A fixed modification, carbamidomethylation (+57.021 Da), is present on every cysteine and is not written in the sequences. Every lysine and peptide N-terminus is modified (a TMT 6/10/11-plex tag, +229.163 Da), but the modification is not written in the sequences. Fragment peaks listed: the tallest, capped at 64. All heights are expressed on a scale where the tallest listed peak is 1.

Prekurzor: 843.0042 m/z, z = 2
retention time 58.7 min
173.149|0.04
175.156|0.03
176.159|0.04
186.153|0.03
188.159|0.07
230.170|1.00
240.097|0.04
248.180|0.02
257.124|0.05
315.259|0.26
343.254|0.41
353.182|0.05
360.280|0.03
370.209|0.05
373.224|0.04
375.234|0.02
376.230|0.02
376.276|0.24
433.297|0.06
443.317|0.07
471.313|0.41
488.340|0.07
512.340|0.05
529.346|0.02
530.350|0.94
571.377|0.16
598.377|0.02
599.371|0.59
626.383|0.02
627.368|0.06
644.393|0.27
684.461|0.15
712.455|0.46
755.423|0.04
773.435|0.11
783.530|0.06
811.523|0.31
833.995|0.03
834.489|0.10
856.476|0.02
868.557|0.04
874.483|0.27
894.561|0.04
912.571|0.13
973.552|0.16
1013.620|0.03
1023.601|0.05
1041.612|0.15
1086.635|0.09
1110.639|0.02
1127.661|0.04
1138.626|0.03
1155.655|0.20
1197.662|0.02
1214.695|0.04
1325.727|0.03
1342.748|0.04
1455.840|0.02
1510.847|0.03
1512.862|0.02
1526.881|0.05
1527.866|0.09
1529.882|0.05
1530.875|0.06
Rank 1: LQQLVTENPGK (confidence 0.99)
Mass error: +0.8 ppm
Cleavages seen: 10 of 10
Measured neutral mass: 1683.994 Da
Labelled peaks:
173.149|0.04 none
175.156|0.03 none
176.159|0.04 none
186.153|0.03 none
188.159|0.07 none
230.170|1.00 intact tag
240.097|0.04 none
248.180|0.02 none
257.124|0.05 int. QQ
315.259|0.26 a(1)
343.254|0.41 b(1)
353.182|0.05 none
360.280|0.03 none
370.209|0.05 int. QQL
373.224|0.04 none
375.234|0.02 none
376.230|0.02 none
376.276|0.24 y(1)
433.297|0.06 y(2)
443.317|0.07 a(2)
471.313|0.41 b(2)
488.340|0.07 none
512.340|0.05 y(3)-H2O
529.346|0.02 none
530.350|0.94 y(3)
571.377|0.16 a(3)
598.377|0.02 none
599.371|0.59 b(3)
626.383|0.02 y(4)-H2O
627.368|0.06 y(4)-NH3
644.393|0.27 y(4)
684.461|0.15 a(4)
712.455|0.46 b(4)
755.423|0.04 y(5)-H2O
773.435|0.11 y(5)
783.530|0.06 a(5)
811.523|0.31 b(5)
833.995|0.03 parent-H2O++
834.489|0.10 parent-NH3++
856.476|0.02 y(6)-H2O
868.557|0.04 none
874.483|0.27 y(6)
894.561|0.04 b(6)-H2O
912.571|0.13 b(6)
973.552|0.16 y(7)
1013.620|0.03 a(7)
1023.601|0.05 b(7)-H2O
1041.612|0.15 b(7)
1086.635|0.09 y(8)
1110.639|0.02 none
1127.661|0.04 a(8)
1138.626|0.03 b(8)-NH3
1155.655|0.20 b(8)
1197.662|0.02 y(9)-NH3
1214.695|0.04 y(9)
1325.727|0.03 y(10)-NH3
1342.748|0.04 y(10)
1455.840|0.02 none
1510.847|0.03 none
1512.862|0.02 none
1526.881|0.05 none
1527.866|0.09 none
1529.882|0.05 none
1530.875|0.06 none

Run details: Species in the dataset: Homo sapiens and Mus musculus. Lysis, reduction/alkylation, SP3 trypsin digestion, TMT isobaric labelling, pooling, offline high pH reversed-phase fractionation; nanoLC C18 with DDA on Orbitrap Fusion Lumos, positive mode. Conditions of this sample: method: TMT isobaric labelling, high pH reversed-phase fractionation, nanoLC-MS/MS DDA; fraction: fraction 3. The peptides result from digestion with trypsin. MS/MS fragmentation: HCD.